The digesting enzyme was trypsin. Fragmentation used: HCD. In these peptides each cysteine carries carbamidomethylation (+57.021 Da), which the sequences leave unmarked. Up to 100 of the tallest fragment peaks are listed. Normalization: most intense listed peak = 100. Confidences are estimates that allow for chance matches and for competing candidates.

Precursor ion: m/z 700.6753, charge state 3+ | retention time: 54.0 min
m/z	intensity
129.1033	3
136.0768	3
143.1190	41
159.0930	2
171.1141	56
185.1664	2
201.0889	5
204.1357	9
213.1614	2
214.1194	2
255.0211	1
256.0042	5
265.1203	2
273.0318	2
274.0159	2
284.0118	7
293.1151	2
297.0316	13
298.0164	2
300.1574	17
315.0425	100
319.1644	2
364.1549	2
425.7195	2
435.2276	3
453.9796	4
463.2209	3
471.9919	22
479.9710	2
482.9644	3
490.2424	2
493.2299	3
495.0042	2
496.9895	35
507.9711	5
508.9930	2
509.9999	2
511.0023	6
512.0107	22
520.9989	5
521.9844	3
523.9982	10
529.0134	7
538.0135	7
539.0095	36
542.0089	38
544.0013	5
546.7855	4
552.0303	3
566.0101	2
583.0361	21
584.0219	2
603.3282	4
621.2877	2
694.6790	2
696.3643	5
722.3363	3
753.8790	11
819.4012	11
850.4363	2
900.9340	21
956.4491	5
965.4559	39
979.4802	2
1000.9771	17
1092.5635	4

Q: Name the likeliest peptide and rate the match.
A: VAEYMDWILEKTQSSDGK
How sure: 99%

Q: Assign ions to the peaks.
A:
| m/z | ion |
|---|---|
| 129.1033 | y1-H2O |
| 136.0768 | immonium Y |
| 143.1190 | a2 |
| 159.0930 | immonium W |
| 171.1141 | b2 |
| 201.0889 | AE internal |
| 204.1357 | y2 |
| 265.1203 | EY-CO internal |
| 293.1151 | EY internal |
| 300.1574 | b3 |
| 319.1644 | y3 |
| 364.1549 | AEY internal |
| 425.7195 | y8^2+ |
| 435.2276 | a4 |
| 463.2209 | b4 |
| 490.2424 | y9^2+ |
| 493.2299 | y5 |
| 546.7855 | y10^2+ |
| 603.3282 | y11^2+ |
| 621.2877 | y6 |
| 694.6790 | p-H2O^3+ |
| 696.3643 | y12^2+ |
| 722.3363 | y7 |
| 753.8790 | y13^2+ |
| 819.4012 | y14^2+ |
| 850.4363 | y8 |
| 900.9340 | y15^2+ |
| 956.4491 | y16-H2O^2+ |
| 965.4559 | y16^2+ |
| 979.4802 | y9 |
| 1000.9771 | y17^2+ |
| 1092.5635 | y10 |

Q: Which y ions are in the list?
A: y2, y3, y5, y6, y7, y8, y9, y10, y11, y12, y13, y14, y15, y16 and y17.

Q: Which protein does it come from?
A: Plasma kallikrein (KLKB1, P03952), residues 614 to 631.